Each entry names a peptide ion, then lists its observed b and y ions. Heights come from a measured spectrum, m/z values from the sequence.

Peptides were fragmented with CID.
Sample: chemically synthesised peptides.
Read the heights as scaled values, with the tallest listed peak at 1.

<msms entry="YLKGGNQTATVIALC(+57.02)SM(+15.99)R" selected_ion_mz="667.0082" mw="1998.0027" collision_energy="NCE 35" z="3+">
<moz>260.150 277.155 285.112 322.154 341.654 377.173 405.250 409.186 431.725 433.715 467.243 483.249 517.767 519.293 533.773 567.301 569.217 619.815 623.843 633.336 659.362 682.301 683.844 715.904 753.338 761.394 795.919 797.887 839.435 861.935 862.442 866.422 912.953 918.477 933.479 965.491 1034.526 1066.538 1133.595 1137.575 1246.679 1317.716</moz>
<h>0.02 0.03 0.02 0.10 0.07 0.05 0.08 0.37 0.02 0.19 0.03 0.04 0.11 0.02 0.03 0.22 1.00 0.03 0.49 0.02 0.22 0.80 0.28 0.52 0.77 0.04 0.23 0.02 0.17 0.03 0.07 0.68 0.13 0.02 0.05 0.05 0.05 0.06 0.12 0.02 0.04 0.03</h>
<ion>"b5^2" "b2" "y4^2" "y2" "y5^2" "y6^2" "b3" "y3" "b8^2" "y7^2" "b9^2" "y8^2" "b10^2" "b5" "y9^2" "b11^2" "y4" "y11^2" "b12^2" "b6" "b13^2" "y5" "y12^2" "b14^2" "y6" "b7" "b15^2" "y15^2" "b16^2" "y16^2" "b8" "y7" "b17^2" "y17^2" "b9" "y8" "b10" "y9" "b11" "y10" "b12" "b13"</ion>
</msms>

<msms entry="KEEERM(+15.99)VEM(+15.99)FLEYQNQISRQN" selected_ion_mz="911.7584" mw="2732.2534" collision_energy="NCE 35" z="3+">
<moz>373.201 387.187 417.220 504.252 516.230 524.242 575.784 597.760 617.337 640.305 671.294 672.331 696.847 727.836 745.395 770.381 792.358 819.367 843.899 859.438 873.889 918.435 937.919 987.497 994.940 1047.478 1058.969 1109.523 1115.511 1150.560 1159.027 1174.044 1194.513 1237.078 1238.565 1279.603 1301.107 1303.087 1341.581 1392.687 1454.665 1583.708</moz>
<h>0.02 0.02 0.13 0.38 0.04 0.06 0.06 0.04 0.26 0.04 0.15 0.06 0.06 0.34 0.17 0.06 0.70 0.40 0.09 0.55 0.51 0.04 0.43 0.28 0.21 0.11 0.43 0.06 1.00 0.45 0.43 0.11 0.04 0.60 0.17 0.19 0.06 0.15 0.02 0.06 0.04 0.04</h>
<ion>"y6^2" "b3" "y3" "y4" "b4" "b8^2" "y9^2" "b9^2" "y5" "y10^2" "b10^2" "b5" "y11^2" "b11^2" "y6" "y12^2" "b12^2" "b6" "y13^2" "y7" "b13^2" "b7" "b14^2" "y8" "b15^2" "b8" "b16^2" "y17^2" "b17^2" "y9" "b18^2" "y18^2" "b9" "b19^2" "y19^2" "y10" "b20^2" "y20^2" "b10" "y11" "b11" "b12"</ion>
</msms>

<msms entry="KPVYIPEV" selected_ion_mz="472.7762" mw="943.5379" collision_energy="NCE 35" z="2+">
<moz>226.155 247.129 325.223 344.182 349.715 414.237 457.266 488.287 601.371 620.329 698.424 827.466</moz>
<h>0.02 0.02 0.04 0.85 0.05 0.32 0.14 0.13 1.00 0.02 0.06 0.61</h>
<ion>"b2" "y2" "b3" "y3" "b6^2" "b7^2" "y4" "b4" "b5" "y5" "b6" "b7"</ion>
</msms>

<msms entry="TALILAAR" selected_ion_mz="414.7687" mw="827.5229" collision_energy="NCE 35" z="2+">
<moz>173.092 175.119 246.156 286.176 317.193 328.726 399.260 430.277 512.344 543.361 583.381 654.419 656.445</moz>
<h>0.40 0.03 0.12 0.43 0.37 0.27 0.56 1.00 0.24 0.69 0.09 0.03 0.97</h>
<ion>"b2" "y1" "y2" "b3" "y3" "y6^2" "b4" "y4" "b5" "y5" "b6" "b7" "y6"</ion>
</msms>

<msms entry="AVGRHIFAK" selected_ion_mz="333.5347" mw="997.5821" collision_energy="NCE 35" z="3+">
<moz>147.113 171.113 218.150 239.655 261.151 317.693 365.218 391.227 414.746 426.746 464.280 478.302 521.294</moz>
<h>0.02 0.05 0.02 0.03 0.04 0.04 0.07 0.05 1.00 0.04 0.11 0.03 0.04</h>
<ion>"y1" "b2" "y2" "y4^2" "b5^2" "b6^2" "y3" "b7^2" "y7^2" "b8^2" "y8^2" "y4" "b5"</ion>
</msms>

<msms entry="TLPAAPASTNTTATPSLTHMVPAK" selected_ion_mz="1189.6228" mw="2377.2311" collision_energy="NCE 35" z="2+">
<moz>414.271 454.266 682.370 783.418 784.909 896.502 962.993 983.534 998.512 1025.526 1080.587 1082.557 1126.574 1139.099 1181.635 1252.672 1298.659 1353.719 1454.767 1568.810 1669.858 1756.890 1924.980 1964.975</moz>
<h>0.01 0.02 0.02 0.03 0.01 0.01 0.33 0.03 0.11 0.01 0.27 1.00 0.01 0.02 0.03 0.08 0.02 0.06 0.04 0.04 0.03 0.03 0.14 0.01</h>
<ion>"y4" "b5" "y6" "y7" "y15^2" "y8" "y19^2" "y9" "y20^2" "b11" "y10" "y22^2" "b12" "y23^2" "y11" "y12" "b14" "y13" "y14" "y15" "y16" "y17" "y19" "b20"</ion>
</msms>

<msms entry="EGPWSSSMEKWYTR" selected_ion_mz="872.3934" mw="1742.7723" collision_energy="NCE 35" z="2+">
<moz>276.167 284.124 439.230 507.247 550.763 557.235 594.279 625.309 637.795 731.299 753.404 779.361 785.338 807.872 882.447 991.383 1013.487 1100.519 1119.478 1187.551 1274.583 1305.557 1460.663 1468.620 1569.668</moz>
<h>0.04 0.15 0.35 0.08 0.08 0.19 0.08 0.69 0.27 0.08 0.62 1.00 0.08 0.96 0.19 0.12 0.23 0.42 0.08 0.54 0.62 0.08 0.12 0.04 0.08</h>
<ion>"y2" "b3" "y3" "y7^2" "y8^2" "b5" "y9^2" "y4" "y10^2" "b7" "y5" "y12^2" "b13^2" "y13^2" "y6" "b9" "y7" "y8" "b10" "y9" "y10" "b11" "y11" "b12" "b13"</ion>
</msms>